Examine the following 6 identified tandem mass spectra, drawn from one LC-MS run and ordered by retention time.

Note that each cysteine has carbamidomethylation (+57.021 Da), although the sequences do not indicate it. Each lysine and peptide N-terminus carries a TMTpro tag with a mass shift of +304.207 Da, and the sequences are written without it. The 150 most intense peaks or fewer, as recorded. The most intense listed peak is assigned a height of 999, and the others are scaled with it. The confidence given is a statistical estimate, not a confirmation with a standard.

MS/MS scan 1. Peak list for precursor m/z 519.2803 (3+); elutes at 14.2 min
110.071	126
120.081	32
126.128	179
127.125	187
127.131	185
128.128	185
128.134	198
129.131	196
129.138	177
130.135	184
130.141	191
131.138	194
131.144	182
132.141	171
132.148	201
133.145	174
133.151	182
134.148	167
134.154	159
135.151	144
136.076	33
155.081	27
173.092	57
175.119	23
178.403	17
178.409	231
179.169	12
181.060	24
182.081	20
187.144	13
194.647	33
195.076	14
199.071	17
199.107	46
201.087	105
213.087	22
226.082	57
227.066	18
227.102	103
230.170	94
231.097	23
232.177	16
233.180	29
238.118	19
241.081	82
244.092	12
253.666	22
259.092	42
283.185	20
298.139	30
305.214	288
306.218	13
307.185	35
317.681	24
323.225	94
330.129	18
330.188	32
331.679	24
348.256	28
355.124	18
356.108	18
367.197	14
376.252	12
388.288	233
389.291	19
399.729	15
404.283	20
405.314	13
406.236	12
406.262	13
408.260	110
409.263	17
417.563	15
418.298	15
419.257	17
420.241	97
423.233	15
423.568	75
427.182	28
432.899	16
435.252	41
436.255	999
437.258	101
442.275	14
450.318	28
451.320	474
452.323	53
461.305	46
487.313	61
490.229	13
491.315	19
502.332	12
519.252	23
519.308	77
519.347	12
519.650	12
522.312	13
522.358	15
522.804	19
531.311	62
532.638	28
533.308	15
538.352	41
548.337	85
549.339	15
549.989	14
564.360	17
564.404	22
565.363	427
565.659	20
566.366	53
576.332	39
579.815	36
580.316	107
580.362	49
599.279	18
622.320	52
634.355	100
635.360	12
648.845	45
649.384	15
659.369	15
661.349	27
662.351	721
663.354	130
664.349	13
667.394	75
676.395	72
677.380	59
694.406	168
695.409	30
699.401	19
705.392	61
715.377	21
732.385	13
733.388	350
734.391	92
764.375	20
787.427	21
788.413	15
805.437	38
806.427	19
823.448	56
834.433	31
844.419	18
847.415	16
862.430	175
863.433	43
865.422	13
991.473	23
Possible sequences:
  MPEAEENK (almost certain)
Annotated peaks:
y1: 451.320
y2: 565.363
y2^2: 283.185
y3: 694.406
y4: 823.448
b1: 436.255
b2: 533.308
b3: 662.351
b4: 733.388
b5: 862.430
b6: 991.473
y2-NH3: 548.337
y3-H2O: 676.395
y3-NH3: 677.380
y4-H2O: 805.437
y4-NH3: 806.427
b4-H2O: 715.377
b5-H2O: 844.419
a1: 408.260
a3: 634.355
a4: 705.392
a5: 834.433
internal EA-CO: 173.092
internal PE-CO: 199.107
internal EA: 201.087
internal EN-H2O: 226.082
internal PE: 227.102
internal EE-CO: 231.097
internal EE-H2O: 241.081
internal EN: 244.092
internal EE: 259.092
internal PEA: 298.139
internal EAE: 330.129
internal PEAE: 427.182
tag ion: 305.214
reporter: 126.128
reporter: 127.125
reporter: 127.131
reporter: 128.128
reporter: 128.134
reporter: 129.131
reporter: 129.138
reporter: 130.135
reporter: 130.141
reporter: 131.138
reporter: 131.144
reporter: 132.141
reporter: 132.148
reporter: 133.145
reporter: 133.151
reporter: 134.148
reporter: 134.154
reporter: 135.151
tag ion iso1: 306.218
a1 iso1: 409.263
b1 iso1: 437.258
y1 iso1: 452.323
y2-NH3 iso1: 549.339
y2 iso1: 566.366
a3 iso1: 635.360
b3 iso1: 663.354
y3 iso1: 695.409
b4 iso1: 734.391
b5 iso1: 863.433

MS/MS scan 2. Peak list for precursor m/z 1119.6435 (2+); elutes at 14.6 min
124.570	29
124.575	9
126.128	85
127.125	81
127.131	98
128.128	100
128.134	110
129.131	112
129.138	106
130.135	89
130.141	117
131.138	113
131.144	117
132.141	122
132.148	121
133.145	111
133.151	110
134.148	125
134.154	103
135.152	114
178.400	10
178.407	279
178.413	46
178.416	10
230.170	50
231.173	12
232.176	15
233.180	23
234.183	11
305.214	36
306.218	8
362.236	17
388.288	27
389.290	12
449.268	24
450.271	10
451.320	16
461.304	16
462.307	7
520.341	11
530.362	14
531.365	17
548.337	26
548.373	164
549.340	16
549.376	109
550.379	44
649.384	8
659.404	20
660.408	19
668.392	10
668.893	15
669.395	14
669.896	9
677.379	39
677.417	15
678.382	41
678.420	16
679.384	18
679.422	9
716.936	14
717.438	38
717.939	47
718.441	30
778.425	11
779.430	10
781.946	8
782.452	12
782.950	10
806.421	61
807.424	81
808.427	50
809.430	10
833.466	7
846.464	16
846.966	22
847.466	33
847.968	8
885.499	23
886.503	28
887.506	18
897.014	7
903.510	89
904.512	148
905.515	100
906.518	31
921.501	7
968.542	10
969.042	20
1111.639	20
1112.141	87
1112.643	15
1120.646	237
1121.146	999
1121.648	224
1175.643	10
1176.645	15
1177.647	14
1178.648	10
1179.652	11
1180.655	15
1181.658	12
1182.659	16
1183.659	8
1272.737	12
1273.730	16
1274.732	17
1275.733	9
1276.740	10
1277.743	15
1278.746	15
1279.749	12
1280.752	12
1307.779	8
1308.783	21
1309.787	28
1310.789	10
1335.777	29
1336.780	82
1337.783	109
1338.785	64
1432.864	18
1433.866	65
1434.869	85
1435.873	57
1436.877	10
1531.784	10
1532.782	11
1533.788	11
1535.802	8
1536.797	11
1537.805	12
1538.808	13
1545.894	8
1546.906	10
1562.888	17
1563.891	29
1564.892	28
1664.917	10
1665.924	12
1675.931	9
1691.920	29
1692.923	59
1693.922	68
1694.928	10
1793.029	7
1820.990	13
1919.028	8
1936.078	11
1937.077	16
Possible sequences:
  GSVEEPKPEEPK (almost certain)
Annotated peaks:
y1: 451.320
y2: 548.373
y3: 677.417
y5: 903.510
y7: 1432.864
y7^2: 716.936
b1: 362.236
b2: 449.268
b3: 548.337
b4: 677.379
b5: 806.421
b7: 1335.777
b7^2: 668.392
y2-H2O: 530.362
y3-H2O: 659.404
y5-H2O: 885.499
y10-H2O^2: 886.503
a3: 520.341
a4: 649.384
a5: 778.425
a7: 1307.779
tag ion: 305.214
reporter: 126.128
reporter: 127.125
reporter: 127.131
reporter: 128.128
reporter: 128.134
reporter: 129.131
reporter: 129.138
reporter: 130.135
reporter: 130.141
reporter: 131.138
reporter: 131.144
reporter: 132.141
reporter: 132.148
reporter: 133.145
reporter: 133.151
reporter: 134.148
reporter: 134.154
reporter: 135.152
tag ion iso1: 306.218
b2 iso1: 450.271
b3 iso1: 549.340
y2 iso1: 549.376
y2 iso2: 550.379
b7^2 iso1: 668.893
b7^2 iso2: 669.395
b7^2 iso3: 669.896
a5 iso1: 779.430

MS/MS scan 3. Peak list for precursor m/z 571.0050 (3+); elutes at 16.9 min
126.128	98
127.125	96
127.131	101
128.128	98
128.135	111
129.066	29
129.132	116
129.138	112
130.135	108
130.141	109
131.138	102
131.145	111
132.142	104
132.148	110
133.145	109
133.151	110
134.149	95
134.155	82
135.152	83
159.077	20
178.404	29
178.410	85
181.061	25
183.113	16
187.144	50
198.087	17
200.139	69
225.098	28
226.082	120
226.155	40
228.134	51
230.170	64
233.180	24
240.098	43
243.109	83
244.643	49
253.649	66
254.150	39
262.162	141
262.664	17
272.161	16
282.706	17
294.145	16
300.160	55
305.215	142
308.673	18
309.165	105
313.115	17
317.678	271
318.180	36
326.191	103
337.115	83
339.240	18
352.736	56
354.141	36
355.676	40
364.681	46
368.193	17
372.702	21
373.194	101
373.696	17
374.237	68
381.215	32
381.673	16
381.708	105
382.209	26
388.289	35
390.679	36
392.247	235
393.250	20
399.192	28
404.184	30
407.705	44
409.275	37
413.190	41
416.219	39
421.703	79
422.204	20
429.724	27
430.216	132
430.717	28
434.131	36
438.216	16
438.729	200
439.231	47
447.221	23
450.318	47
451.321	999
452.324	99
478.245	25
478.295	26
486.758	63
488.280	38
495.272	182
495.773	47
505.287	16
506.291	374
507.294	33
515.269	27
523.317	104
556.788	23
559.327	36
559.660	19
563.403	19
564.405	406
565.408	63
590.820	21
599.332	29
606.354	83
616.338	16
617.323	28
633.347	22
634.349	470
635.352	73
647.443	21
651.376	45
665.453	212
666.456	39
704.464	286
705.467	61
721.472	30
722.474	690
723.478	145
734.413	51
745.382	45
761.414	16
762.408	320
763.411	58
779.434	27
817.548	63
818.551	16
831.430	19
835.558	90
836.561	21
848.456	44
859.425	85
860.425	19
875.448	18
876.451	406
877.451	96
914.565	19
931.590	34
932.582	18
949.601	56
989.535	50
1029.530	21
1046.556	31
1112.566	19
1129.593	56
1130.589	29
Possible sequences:
  SNQQNLGTIK (almost certain)
Annotated peaks:
y1: 451.321
y2: 564.405
y2^2: 282.706
y3: 665.453
y4: 722.474
y5: 835.558
y6: 949.601
b1: 392.247
b2: 506.291
b3: 634.349
b4: 762.408
b5: 876.451
b6: 989.535
b7: 1046.556
y3-H2O: 647.443
y4-H2O: 704.464
y4-H2O^2: 352.736
y5-H2O: 817.548
y5-H2O^2: 409.275
y6-H2O: 931.590
y6-NH3: 932.582
y9-H2O^2: 651.376
b2-H2O: 488.280
b3-H2O: 616.338
b3-NH3: 617.323
b4-NH3: 745.382
b5-NH3: 859.425
b7-NH3: 1029.530
b8-H2O: 1129.593
a2: 478.295
a3: 606.354
a4: 734.413
a5: 848.456
internal GT: 159.077
internal NL-CO: 200.139
internal NL: 228.134
internal NQ: 243.109
internal LGT-H2O: 254.150
internal LGT: 272.161
tag ion: 305.215
reporter: 126.128
reporter: 127.125
reporter: 127.131
reporter: 128.128
reporter: 128.135
reporter: 129.132
reporter: 129.138
reporter: 130.135
reporter: 130.141
reporter: 131.138
reporter: 131.145
reporter: 132.142
reporter: 132.148
reporter: 133.145
reporter: 133.151
reporter: 134.149
reporter: 134.155
reporter: 135.152
b1 iso1: 393.250
y1 iso1: 452.324
b2 iso1: 507.294
y2 iso1: 565.408
b3 iso1: 635.352
y3 iso1: 666.456
y4-H2O iso1: 705.467
y4 iso1: 723.478
b4 iso1: 763.411
y5-H2O iso1: 818.551
y5 iso1: 836.561
b5-NH3 iso1: 860.425
b5 iso1: 877.451
b8-H2O iso1: 1130.589

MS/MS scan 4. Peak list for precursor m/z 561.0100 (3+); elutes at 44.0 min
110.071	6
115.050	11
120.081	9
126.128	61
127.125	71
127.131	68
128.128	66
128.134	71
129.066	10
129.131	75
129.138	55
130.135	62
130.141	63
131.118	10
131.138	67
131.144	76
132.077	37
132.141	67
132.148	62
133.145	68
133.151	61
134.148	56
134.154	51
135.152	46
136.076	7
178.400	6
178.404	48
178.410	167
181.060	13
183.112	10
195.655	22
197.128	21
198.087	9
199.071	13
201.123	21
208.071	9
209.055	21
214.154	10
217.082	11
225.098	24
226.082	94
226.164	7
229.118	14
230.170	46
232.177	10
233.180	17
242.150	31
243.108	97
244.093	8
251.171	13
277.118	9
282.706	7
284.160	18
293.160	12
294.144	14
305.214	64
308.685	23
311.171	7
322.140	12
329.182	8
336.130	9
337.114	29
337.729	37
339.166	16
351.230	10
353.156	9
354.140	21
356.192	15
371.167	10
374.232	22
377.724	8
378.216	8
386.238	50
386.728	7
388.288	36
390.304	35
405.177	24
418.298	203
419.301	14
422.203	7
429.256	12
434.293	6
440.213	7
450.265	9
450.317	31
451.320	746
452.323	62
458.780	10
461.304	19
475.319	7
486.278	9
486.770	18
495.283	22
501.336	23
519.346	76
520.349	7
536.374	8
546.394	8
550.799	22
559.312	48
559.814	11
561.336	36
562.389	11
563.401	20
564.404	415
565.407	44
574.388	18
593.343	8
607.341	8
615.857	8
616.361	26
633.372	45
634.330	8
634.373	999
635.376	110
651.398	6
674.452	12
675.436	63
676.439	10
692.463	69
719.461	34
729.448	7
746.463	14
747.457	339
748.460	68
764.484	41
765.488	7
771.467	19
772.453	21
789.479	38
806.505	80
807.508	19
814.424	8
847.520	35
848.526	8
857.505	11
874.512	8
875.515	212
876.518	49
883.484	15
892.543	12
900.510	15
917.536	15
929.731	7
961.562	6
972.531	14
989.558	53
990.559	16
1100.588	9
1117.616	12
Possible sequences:
  ITDLQNQLK (almost certain)
Annotated peaks:
y1: 451.320
y1^2: 226.164
y2: 564.404
y2^2: 282.706
y3: 692.463
y4: 806.505
b1: 418.298
b2: 519.346
b3: 634.373
b4: 747.457
b5: 875.515
b6: 989.558
b7: 1117.616
y1-NH3: 434.293
y2-H2O: 546.394
y3-H2O: 674.452
y3-NH3: 675.436
y4-NH3: 789.479
y5-NH3: 917.536
b2-H2O: 501.336
b3-H2O: 616.361
b4-H2O: 729.448
b5-H2O: 857.505
b6-NH3: 972.531
b7-NH3: 1100.588
a1: 390.304
a4: 719.461
a5: 847.520
a6: 961.562
internal TD-H2O: 199.071
internal DL-CO: 201.123
internal LQ-CO: 214.154
internal TD: 217.082
internal DL: 229.118
internal LQ: 242.150
internal QN: 243.108
internal LQN: 356.192
internal QNQ: 371.167
tag ion: 305.214
reporter: 126.128
reporter: 127.125
reporter: 127.131
reporter: 128.128
reporter: 128.134
reporter: 129.131
reporter: 129.138
reporter: 130.135
reporter: 130.141
reporter: 131.138
reporter: 131.144
reporter: 132.141
reporter: 132.148
reporter: 133.145
reporter: 133.151
reporter: 134.148
reporter: 134.154
reporter: 135.152
b1 iso1: 419.301
y1 iso1: 452.323
b2 iso1: 520.349
y2 iso1: 565.407
b3 iso1: 635.376
y3-NH3 iso1: 676.439
b4 iso1: 748.460
y4 iso1: 807.508
a5 iso1: 848.526
b5 iso1: 876.518
b6 iso1: 990.559

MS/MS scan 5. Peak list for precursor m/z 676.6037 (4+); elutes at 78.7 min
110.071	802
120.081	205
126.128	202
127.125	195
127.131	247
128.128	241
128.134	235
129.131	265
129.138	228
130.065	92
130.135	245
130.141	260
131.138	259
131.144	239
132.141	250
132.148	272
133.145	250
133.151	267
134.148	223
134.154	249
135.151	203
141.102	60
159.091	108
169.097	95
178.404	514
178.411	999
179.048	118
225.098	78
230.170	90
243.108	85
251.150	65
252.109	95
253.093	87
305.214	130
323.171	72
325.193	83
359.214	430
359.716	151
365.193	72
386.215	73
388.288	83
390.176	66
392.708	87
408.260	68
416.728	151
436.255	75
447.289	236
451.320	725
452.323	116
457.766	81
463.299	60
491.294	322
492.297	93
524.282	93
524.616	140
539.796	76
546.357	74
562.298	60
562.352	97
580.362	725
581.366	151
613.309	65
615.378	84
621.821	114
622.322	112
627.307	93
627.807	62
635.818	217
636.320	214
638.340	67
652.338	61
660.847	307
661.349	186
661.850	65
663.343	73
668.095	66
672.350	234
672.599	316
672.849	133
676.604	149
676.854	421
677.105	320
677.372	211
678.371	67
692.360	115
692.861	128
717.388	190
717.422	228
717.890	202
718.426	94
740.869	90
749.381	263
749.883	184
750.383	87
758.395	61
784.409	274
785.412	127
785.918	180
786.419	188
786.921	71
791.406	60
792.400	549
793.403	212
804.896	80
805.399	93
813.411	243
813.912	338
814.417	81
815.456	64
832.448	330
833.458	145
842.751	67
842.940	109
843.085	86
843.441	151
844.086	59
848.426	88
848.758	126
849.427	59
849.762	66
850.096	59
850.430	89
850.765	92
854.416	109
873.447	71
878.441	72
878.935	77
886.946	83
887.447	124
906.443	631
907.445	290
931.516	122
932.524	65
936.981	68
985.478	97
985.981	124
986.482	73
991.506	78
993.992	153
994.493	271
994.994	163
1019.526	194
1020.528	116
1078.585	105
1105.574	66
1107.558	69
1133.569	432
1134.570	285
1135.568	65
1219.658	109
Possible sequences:
  WWDNLNHLNQFVDHEK (almost certain)
Annotated peaks:
y1: 451.320
y2: 580.362
y3: 717.422
y3^2: 359.214
y4: 832.448
y4^2: 416.728
y5: 931.516
y6: 1078.585
y6^2: 539.796
y8^2: 660.847
y9^2: 717.388
y10^2: 785.918
y10^3: 524.282
y11^2: 842.940
y11^3: 562.298
b1: 491.294
b3: 792.400
b4: 906.443
b5: 1019.526
b6: 1133.569
b7^2: 635.818
b8^2: 692.360
b9^2: 749.381
b10^2: 813.411
b11^2: 886.946
b13^2: 993.992
y2-H2O: 562.352
y8-NH3^2: 652.338
b7-NH3^2: 627.307
b9-NH3^2: 740.869
b10-NH3^2: 804.896
b13-NH3^2: 985.478
a1: 463.299
a6: 1105.574
precursor-NH3^4: 672.350
precursor^4: 676.604
internal DH-CO: 225.098
internal NQ: 243.108
internal HL: 251.150
internal NH: 252.109
internal DH: 253.093
internal LNH: 365.193
internal NQF: 390.176
imm H: 110.071
imm F: 120.081
imm W: 159.091
tag ion: 305.214
reporter: 126.128
reporter: 127.125
reporter: 127.131
reporter: 128.128
reporter: 128.134
reporter: 129.131
reporter: 129.138
reporter: 130.135
reporter: 130.141
reporter: 131.138
reporter: 131.144
reporter: 132.141
reporter: 132.148
reporter: 133.145
reporter: 133.151
reporter: 134.148
reporter: 134.154
reporter: 135.151
y3^2 iso1: 359.716
y1 iso1: 452.323
b1 iso1: 492.297
y10^3 iso1: 524.616
y2 iso1: 581.366
b7-NH3^2 iso1: 627.807
b7^2 iso1: 636.320
y8^2 iso1: 661.349
y8^2 iso2: 661.850
precursor-NH3^4 iso1: 672.599
precursor-NH3^4 iso2: 672.849
precursor^4 iso1: 676.854
precursor^4 iso2: 677.105
b8^2 iso1: 692.861
y9^2 iso1: 717.890
y3 iso1: 718.426
b9^2 iso1: 749.883
b9^2 iso2: 750.383
y10^2 iso1: 786.419
y10^2 iso2: 786.921
b3 iso1: 793.403
b10-NH3^2 iso1: 805.399
b10^2 iso1: 813.912
b10^2 iso2: 814.417
y4 iso1: 833.458
y11^2 iso1: 843.441
b11^2 iso1: 887.447
b4 iso1: 907.445
y5 iso1: 932.524
b13-NH3^2 iso1: 985.981
b13-NH3^2 iso2: 986.482
b13^2 iso1: 994.493
b13^2 iso2: 994.994
b5 iso1: 1020.528
b6 iso1: 1134.570
b6 iso2: 1135.568

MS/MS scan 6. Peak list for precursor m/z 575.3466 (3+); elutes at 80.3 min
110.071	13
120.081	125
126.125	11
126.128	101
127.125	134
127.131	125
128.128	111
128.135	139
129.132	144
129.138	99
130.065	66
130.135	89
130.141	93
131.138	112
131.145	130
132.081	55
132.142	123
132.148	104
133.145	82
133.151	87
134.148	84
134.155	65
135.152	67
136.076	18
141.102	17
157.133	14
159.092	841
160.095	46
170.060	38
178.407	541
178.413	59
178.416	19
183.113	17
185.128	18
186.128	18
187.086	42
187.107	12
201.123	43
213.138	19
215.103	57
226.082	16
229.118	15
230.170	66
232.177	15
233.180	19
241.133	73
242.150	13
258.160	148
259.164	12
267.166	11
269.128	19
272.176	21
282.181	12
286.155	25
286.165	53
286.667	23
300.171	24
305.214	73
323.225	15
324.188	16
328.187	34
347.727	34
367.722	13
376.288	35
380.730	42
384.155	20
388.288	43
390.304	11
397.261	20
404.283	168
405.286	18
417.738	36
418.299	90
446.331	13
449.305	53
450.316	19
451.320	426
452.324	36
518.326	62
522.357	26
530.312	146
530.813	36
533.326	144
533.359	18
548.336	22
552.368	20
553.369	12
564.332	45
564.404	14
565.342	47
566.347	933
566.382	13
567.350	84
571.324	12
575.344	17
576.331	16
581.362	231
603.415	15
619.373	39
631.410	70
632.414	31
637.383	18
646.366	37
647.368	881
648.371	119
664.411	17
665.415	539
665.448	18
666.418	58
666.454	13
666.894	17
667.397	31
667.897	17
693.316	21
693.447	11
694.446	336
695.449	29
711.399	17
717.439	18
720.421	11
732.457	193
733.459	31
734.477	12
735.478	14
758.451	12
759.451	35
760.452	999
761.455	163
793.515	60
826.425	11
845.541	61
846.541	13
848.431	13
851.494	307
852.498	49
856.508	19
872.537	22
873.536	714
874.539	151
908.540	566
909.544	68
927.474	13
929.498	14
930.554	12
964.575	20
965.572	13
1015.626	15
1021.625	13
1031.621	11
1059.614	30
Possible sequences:
  VENLLWVDK (almost certain)
Annotated peaks:
y1: 451.320
y2: 566.347
y3: 665.415
y4: 851.494
y5: 964.575
b1: 404.283
b2: 533.326
b3: 647.368
b4: 760.452
b5: 873.536
b6: 1059.614
y2-H2O: 548.336
y4-NH3^2: 417.738
b5-NH3: 856.508
a1: 376.288
a3: 619.373
a4: 732.457
a5: 845.541
a6: 1031.621
precursor^3: 575.344
internal VD-CO: 187.107
internal VD: 215.103
internal WV-CO: 258.160
internal LW-CO: 272.176
internal WV: 286.155
internal LW: 300.171
imm W: 159.092
tag ion: 305.214
reporter: 126.125
reporter: 126.128
reporter: 127.125
reporter: 127.131
reporter: 128.128
reporter: 128.135
reporter: 129.132
reporter: 129.138
reporter: 130.135
reporter: 130.141
reporter: 131.138
reporter: 131.145
reporter: 132.142
reporter: 132.148
reporter: 133.145
reporter: 133.151
reporter: 134.148
reporter: 134.155
reporter: 135.152
imm W iso1: 160.095
internal WV-CO iso1: 259.164
b1 iso1: 405.286
y1 iso1: 452.324
y2 iso1: 567.350
b3 iso1: 648.371
y3 iso1: 666.418
a4 iso1: 733.459
b4 iso1: 761.455
a5 iso1: 846.541
y4 iso1: 852.498
b5 iso1: 874.539
y5 iso1: 965.572

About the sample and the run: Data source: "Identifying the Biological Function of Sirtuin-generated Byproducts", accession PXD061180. In terms of species, the sample is from Homo sapiens. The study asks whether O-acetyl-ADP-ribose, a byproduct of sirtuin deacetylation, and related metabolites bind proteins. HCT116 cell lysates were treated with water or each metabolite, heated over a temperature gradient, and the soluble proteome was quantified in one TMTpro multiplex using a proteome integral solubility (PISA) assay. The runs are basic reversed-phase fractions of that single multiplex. Sample details: strain: HCT116; material: cell lysate; extract: soluble fraction after 48-58 °C heat gradient; multiplexed treatments: water control, O-acetyl-ADP-ribose, ADP-ribose, nicotinamide, NAD, AMP (1 mM each). Cleavage enzyme: trypsin. The instrument was Orbitrap Fusion Lumos, and the fragmentation method was HCD.